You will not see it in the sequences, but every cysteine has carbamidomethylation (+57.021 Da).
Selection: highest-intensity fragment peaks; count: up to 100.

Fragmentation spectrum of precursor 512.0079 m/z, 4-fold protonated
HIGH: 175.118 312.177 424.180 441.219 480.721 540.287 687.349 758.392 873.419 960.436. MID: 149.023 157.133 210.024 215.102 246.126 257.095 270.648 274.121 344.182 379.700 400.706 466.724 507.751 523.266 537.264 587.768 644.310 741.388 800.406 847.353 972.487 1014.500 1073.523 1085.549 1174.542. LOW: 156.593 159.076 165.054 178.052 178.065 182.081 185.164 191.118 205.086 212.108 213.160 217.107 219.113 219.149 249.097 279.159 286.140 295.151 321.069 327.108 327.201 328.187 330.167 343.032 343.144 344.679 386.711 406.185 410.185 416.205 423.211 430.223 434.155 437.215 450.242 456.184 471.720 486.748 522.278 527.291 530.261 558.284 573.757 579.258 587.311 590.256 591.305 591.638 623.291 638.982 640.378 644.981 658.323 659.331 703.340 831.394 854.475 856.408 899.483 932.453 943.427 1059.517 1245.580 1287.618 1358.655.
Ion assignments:
175.118  y1
312.177  y2
156.593  y2 2+
441.219  y3
540.287  y4
270.648  y4 2+
687.349  y5
344.182  y5 2+
758.392  y6
379.700  y6 2+
873.419  y7
437.215  y7 2+
972.487  y8
486.748  y8 2+
591.305  y14 3+
274.121  b2
434.155  b3
703.340  b5
831.394  b6
416.205  b6 2+
960.436  b7
480.721  b7 2+
1073.523  b8
537.264  b8 2+
1287.618  b10
644.310  b10 2+
1358.655  b11
295.151  y2-NH3
423.211  y3-H2O
212.108  y3-H2O 2+
522.278  y4-H2O
523.266  y4-NH3
471.720  b7-H2O 2+
246.126  a2
507.751  prec-NH3 4+
185.164  int LV-CO
191.118  int AF-CO
213.160  int LV
215.102  int VD
219.113  int AF
286.140  int VDA
321.069  int CC
328.187  int LVD
430.223  int CLR
527.291  int LRQE
558.284  int CLRQ
590.256  int CCLR
591.638  y14 3+ iso1
Best match: LCCLRQELVDAFVEHR
Chance of being right: 0.99
Also possible: none
Modified residues: only the fixed ones | Molecular formula: C87H141N27O26S2 | Monoisotopic mass: 2043.9983 Da | Intensity explained: 66% | Residues whose order the peaks leave open: L1-C2, L4-R5

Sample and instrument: Species listed for the study: Homo sapiens and Mus musculus. Proteolytic enzyme: trypsin. Recorded on Q Exactive.